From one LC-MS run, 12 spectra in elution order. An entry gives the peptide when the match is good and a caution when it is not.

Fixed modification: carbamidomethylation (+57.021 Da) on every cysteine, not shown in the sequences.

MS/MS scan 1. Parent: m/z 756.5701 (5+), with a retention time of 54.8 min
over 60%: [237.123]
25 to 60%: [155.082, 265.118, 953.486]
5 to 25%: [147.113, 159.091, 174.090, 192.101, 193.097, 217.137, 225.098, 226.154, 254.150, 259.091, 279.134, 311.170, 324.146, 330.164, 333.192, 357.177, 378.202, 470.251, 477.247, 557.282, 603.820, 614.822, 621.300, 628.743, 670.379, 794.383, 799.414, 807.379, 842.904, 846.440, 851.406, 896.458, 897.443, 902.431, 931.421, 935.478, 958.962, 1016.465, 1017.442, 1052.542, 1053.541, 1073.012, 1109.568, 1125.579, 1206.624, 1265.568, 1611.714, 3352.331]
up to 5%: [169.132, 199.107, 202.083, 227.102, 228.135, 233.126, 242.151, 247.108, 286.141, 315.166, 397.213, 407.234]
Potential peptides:
#1 TYILQNEHGQIDETHSVSAGLDYPGVGPELSHWK selected as M+1, probability 90%
Mods: none; Bond coverage: 13 of 33; Protein's organism: Madurella mycetomatis; Order not shown by the fragments: T1-Y2, L4-Y23
Annotated peaks: 147.113 is y1; 155.082 is internal PG; 159.091 is Imm-W; 199.107 is internal PE-CO; 225.098 is internal HS; 227.102 is internal PE; 237.123 is a2; 242.151 is internal LQ; 247.108 is b2-H2O; 254.150 is internal PGV; 265.118 is b2; 286.141 is internal GLD; 311.170 is internal PGVG; 315.166 is internal VSAG; 324.146 is internal HW; 330.164 is internal ELS; 333.192 is y2; 357.177 is internal QID; 378.202 is b3; 470.251 is y3; 477.247 is y8(2+); 557.282 is y4; 603.820 is y11(2+); 670.379 is y5; 799.414 is y6; 896.458 is y7; 935.478 is y8-H2O; 953.486 is y8; 1052.542 is y9; 1053.541 is y9 isotope; 1109.568 is y10; 1206.624 is y11

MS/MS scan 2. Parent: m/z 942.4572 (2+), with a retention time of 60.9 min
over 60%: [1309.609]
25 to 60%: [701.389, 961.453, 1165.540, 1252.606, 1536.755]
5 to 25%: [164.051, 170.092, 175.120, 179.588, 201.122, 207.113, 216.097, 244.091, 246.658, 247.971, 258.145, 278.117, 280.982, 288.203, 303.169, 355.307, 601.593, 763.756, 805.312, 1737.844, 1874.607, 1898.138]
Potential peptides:
#1 YALGGLGSGFANTEEELR, probability 90%
Mods: none; Mass error: -3.3 ppm; Bond coverage: 6 of 17; Protein's organism: Madurella mycetomatis; Order not shown by the fragments: Y1-L3, G4-L6, G7-S8, G9-F10, A11-E16
Annotated peaks: 175.120 is y1; 207.113 is a2; 216.097 is internal NT; 258.145 is internal LGS; 288.203 is y2; 961.453 is y8; 1165.540 is y10; 1309.609 is y12; 1536.755 is y15

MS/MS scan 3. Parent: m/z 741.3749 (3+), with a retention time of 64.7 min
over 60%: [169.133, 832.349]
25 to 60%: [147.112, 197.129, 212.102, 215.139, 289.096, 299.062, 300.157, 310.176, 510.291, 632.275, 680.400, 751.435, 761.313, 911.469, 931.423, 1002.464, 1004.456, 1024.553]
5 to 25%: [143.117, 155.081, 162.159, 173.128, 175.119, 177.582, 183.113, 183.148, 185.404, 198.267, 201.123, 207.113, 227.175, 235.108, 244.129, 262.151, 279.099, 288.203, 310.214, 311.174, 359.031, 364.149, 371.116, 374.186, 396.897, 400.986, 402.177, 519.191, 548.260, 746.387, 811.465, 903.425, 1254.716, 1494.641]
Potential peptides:
#1 KDCDLEAVAPVLCAGITVYK, probability 99%
Mods: only the fixed ones; Mass error: -4.2 ppm; Bond coverage: 14 of 19; Protein's organism: Madurella mycetomatis; Order not shown by the fragments: K1-D2, C3-D4, P10-V11, G15-I16, T17-V18
Annotated peaks: 147.112 is y1; 169.133 is internal PV-CO; 173.128 is internal TV-CO; 183.113 is internal TV-H2O; 197.129 is internal PV; 201.123 is internal TV; 215.139 is internal IT; 244.129 is b2; 289.096 is internal CAG; 300.157 is internal EAV; 310.176 is y2; 310.214 is internal PVL; 510.291 is y4; 519.191 is b4; 632.275 is b5; 680.400 is y6; 751.435 is y7; 761.313 is b6; 832.349 is b7; 903.425 is a8; 911.469 is y8; 931.423 is b8; 1002.464 is b9; 1024.553 is y9

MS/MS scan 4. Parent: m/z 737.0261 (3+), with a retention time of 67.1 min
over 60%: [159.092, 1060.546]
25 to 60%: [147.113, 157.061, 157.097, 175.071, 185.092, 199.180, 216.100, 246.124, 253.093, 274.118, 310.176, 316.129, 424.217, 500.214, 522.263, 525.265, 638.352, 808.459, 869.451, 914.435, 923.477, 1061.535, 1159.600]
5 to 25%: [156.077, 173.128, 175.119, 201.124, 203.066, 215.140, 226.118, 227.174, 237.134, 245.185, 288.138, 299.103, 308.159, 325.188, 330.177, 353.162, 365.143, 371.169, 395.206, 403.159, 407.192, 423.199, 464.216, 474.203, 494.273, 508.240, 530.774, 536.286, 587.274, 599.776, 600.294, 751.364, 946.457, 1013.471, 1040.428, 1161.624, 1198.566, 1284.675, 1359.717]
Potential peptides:
#1 SDPSWEFSIVHN(deam)GIITNYK selected as M+1, probability 90%
Mods: deamidation on N12; Bond coverage: 11 of 18; Protein's organism: Madurella mycetomatis; Order not shown by the fragments: S1-D2, P3-F7, S8-I9, G13-I14
Annotated peaks: 147.113 is y1; 159.092 is Imm-W; 175.071 is a2; 203.066 is b2; 310.176 is y2; 353.162 is internal PSW-H2O; 371.169 is internal PSW; 403.159 is internal SWE; 407.192 is y3-NH3; 423.199 is internal HN(deam)GI; 424.217 is y3; 500.214 is internal PSWE; 508.240 is y4-NH3; 522.263 is y9-NH3(2+); 525.265 is y4; 530.774 is y9(2+); 638.352 is y5; 808.459 is y7; 923.477 is y8; 946.457 is y16-NH3(2+); 1060.546 is y9; 1159.600 is y10; 1359.717 is y12

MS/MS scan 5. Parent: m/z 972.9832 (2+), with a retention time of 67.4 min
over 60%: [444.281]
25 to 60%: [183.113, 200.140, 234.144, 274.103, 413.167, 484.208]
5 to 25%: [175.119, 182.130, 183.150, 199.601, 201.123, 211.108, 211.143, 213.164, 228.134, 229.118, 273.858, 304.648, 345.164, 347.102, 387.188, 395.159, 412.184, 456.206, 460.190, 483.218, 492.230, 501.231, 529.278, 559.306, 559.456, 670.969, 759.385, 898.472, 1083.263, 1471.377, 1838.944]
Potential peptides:
#1 QVSDAILDACLAEDPLSK, probability 90%
Mods: only the fixed ones; Mass error: +0.4 ppm; Bond coverage: 6 of 17; Protein's organism: Madurella mycetomatis; Order not shown by the fragments: Q1-V2, S3-A5, I6-L11, A12-E13, P15-L16, S17-K18
Annotated peaks: 183.113 is internal LS-H2O; 183.150 is internal PL-CO; 200.140 is a2; 201.123 is internal LS; 211.108 is b2-NH3; 211.143 is internal PL; 228.134 is b2; 229.118 is internal LD; 234.144 is y2; 274.103 is internal SDA; 347.102 is internal DAC; 387.188 is internal SDAI; 412.184 is b4-H2O; 413.167 is b4-NH3; 444.281 is y4; 483.218 is b5-H2O; 484.208 is b5-NH3; 501.231 is b5; 559.306 is y5; 759.385 is y7

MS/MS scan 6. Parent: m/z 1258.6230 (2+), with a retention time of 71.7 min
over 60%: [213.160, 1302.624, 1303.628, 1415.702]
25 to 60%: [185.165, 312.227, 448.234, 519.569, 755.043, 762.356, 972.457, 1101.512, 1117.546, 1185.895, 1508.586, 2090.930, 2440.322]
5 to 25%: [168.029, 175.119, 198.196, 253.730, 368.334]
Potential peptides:
#1 VLVIDEADNMLGQQNLGEQCLR selected as M+1, probability 90%
Mods: only the fixed ones; Bond coverage: 9 of 21; Protein's organism: Madurella mycetomatis; Order not shown by the fragments: V1-L2, D5-M10, G12-Q13, Q14-L16, G17-Q19, C20-L21
Annotated peaks: 175.119 is y1; 185.165 is a2; 213.160 is b2; 312.227 is b3; 448.234 is y3; 762.356 is y6; 972.457 is y8-NH3; 1117.546 is y9; 1302.624 is y11; 1303.628 is y11 isotope; 1415.702 is y12; 2090.930 is y18

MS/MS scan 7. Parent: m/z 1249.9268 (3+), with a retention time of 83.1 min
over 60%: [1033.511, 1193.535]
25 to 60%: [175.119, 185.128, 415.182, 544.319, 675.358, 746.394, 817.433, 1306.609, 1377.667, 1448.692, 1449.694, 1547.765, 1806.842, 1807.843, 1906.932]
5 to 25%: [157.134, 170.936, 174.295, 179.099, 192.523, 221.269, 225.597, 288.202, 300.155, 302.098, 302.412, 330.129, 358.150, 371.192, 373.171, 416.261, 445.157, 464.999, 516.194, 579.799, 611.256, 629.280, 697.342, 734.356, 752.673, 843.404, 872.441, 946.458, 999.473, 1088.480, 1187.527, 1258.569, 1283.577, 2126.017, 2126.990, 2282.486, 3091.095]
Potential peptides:
#1 LADDVDLEQIAAETHGYVGSDVAALCSEAAMQQIR selected as M+1, probability 99%
Mods: only the fixed ones; Bond coverage: 20 of 34; Protein's organism: Madurella mycetomatis; Order not shown by the fragments: L1-A2, V5-D6, L7-Q9, I10-H15, G16-V18, G19-D21, S27-E28
Annotated peaks: 157.134 is a2; 175.119 is y1; 185.128 is b2; 288.202 is y2; 300.155 is b3; 302.098 is internal ADD; 330.129 is internal DDV; 358.150 is internal HGY; 371.192 is internal LEQ; 373.171 is internal AAET; 415.182 is b4; 416.261 is y3; 445.157 is internal DDVD; 544.319 is y4; 611.256 is b6-H2O; 629.280 is b6; 675.358 is y5; 746.394 is y6; 817.433 is y7; 999.473 is b9; 1033.511 is y9; 1193.535 is y10; 1306.609 is y11; 1377.667 is y12; 1448.692 is y13; 1449.694 is y13 isotope; 1547.765 is y14; 1806.842 is y17; 1807.843 is y17 isotope; 2126.017 is y20

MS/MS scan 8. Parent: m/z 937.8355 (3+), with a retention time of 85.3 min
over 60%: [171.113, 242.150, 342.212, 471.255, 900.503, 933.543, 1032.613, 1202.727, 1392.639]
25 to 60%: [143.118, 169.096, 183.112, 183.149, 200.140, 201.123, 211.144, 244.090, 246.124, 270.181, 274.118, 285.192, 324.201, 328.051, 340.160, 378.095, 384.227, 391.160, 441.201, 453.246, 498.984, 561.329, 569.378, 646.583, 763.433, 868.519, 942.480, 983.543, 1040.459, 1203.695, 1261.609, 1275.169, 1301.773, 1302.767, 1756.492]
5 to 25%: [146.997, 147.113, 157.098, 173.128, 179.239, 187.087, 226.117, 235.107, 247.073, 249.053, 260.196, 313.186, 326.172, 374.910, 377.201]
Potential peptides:
#1 GGKVEPIDDM(ox)PAGNIVGLVGIDQFLLK, probability 90%
Mods: oxidation on M10; Mass error: -1.5 ppm; Bond coverage: 9 of 26; Protein's organism: Madurella mycetomatis; Order not shown by the fragments: G1-V4, P6-I15, G17-L18, G20-I21, D22-L25
Annotated peaks: 147.113 is y1; 226.117 is b3-NH3; 260.196 is y2; 270.181 is internal IVG; 285.192 is internal GKV; 324.201 is b4-H2O; 326.172 is internal VEP; 340.160 is internal PAGN; 342.212 is b4; 378.095 is internal DDM(ox); 391.160 is internal DQF; 453.246 is b5-H2O; 471.255 is b5; 763.433 is y6; 868.519 is y17-H2O(2+); 933.543 is y8; 1032.613 is y9; 1040.459 is b10-H2O; 1202.727 is y11; 1301.773 is y12; 1302.767 is y12 isotope

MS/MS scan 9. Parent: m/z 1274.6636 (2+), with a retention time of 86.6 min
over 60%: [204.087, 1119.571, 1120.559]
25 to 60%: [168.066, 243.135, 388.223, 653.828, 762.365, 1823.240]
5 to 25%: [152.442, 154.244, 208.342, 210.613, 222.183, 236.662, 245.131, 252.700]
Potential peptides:
#1 IELSSTLQTDINLPFITADSSGPK selected as M+1, probability 60%
Annotated peaks: 243.135 is b2; 388.223 is y4; 762.365 is y8; 1119.571 is y11

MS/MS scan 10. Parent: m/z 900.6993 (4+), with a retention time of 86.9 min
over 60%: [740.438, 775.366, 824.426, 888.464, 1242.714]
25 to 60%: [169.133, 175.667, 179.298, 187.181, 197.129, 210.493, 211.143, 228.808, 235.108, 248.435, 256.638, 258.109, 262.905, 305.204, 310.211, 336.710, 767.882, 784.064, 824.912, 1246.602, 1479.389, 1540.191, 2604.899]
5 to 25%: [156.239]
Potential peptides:
#1 IPVIASSGAGNPGHFLEVFQETTTDAALGAGMFHR selected as M+1, probability 60%
Annotated peaks: 211.143 is b2; 258.109 is internal DAA; 310.211 is b3; 775.366 is y7; 824.426 is b17(2+); 1246.602 is y12

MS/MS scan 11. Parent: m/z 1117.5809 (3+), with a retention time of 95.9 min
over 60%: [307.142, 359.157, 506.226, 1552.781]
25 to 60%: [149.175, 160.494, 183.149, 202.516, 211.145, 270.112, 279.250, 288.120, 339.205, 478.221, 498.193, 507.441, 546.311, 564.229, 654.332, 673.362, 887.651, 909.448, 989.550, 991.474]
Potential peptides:
#1 DTAAFIVEPIQGEAGVVVPSDTYLSQVAALCK selected as M+2, probability 60%
Annotated peaks: 183.149 is internal PI-CO; 211.145 is internal PI; 270.112 is b3-H2O; 288.120 is b3; 307.142 is y2; 339.205 is internal PIQ; 359.157 is b4; 506.226 is b5; 564.229 is internal PSDTY; 989.550 is y9; 1552.781 is y14

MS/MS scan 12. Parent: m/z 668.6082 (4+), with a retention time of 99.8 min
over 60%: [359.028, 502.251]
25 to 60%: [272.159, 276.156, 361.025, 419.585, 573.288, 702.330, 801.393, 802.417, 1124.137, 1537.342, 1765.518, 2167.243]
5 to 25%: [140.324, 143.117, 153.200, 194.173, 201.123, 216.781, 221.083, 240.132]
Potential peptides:
#1 TGLIDASGVASLLGTTEVAIVEAPEEK selected as M+1, probability 60%
Annotated peaks: 272.159 is b3; 276.156 is y2; 502.251 is y4; 573.288 is y5; 702.330 is y6; 801.393 is y7

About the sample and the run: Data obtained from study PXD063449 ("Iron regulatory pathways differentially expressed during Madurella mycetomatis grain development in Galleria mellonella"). Organism of origin: Madurella mycetomatis. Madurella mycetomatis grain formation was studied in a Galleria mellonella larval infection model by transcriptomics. Sample details: strain: MM55; material: mycelia; treatment: iron limitation; time: 7 days; medium: iron-deplete yeast nitrogen base with glucose and glutamine, pH 6.5; extract: SDS lysate, FASP tryptic digest. The protease used was trypsin. Which instrument and fragmentation? Q Exactive and HCD.